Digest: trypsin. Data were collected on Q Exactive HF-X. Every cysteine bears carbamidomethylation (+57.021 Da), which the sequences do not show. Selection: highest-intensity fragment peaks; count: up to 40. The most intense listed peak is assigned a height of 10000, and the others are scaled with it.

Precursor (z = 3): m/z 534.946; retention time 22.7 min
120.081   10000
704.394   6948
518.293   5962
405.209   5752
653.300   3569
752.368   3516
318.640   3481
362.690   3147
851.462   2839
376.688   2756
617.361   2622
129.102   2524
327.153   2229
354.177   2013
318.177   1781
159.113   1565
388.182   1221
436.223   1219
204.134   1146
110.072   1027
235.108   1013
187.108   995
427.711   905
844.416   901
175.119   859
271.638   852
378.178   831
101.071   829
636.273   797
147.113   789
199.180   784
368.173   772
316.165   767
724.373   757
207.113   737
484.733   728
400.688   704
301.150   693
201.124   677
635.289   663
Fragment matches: 147.113 y1 +K | 204.134 y2 +G | 318.177 y3 +N | 405.209 y4 +S | 518.293 y5 +I | 617.361 y6 +V | 704.394 y7 +S | 851.462 y8 +F | 653.300 b6 | 327.153 b6²⁺ | 752.368 b7 +V | 376.688 b7²⁺ | 129.102 y1-H2O | 187.108 y2-NH3 | 301.150 y3-NH3 | 388.182 y4-NH3 | 635.289 b6-H2O | 636.273 b6-NH3 | 318.640 b6-NH3²⁺ | 368.173 b7-NH3²⁺ | 484.733 b9-H2O²⁺ | 724.373 a7 | 201.124 internal IS | 207.113 internal FS-CO | 235.108 internal FS | 101.071 imm(Q) | 110.072 imm(H) | 120.081 imm(F)
Sequence: KDHSGQVFSVISNGK, very high, 99%
PTMs: none
Formula: C69H111N21O23
Calculated monoisotopic mass: 1601.8162 Da
Share of listed intensity explained: 82%
Bonds covered: 9 of 14
Observed mass: 1601.816 Da
Stretches of unproven order: K1-Q6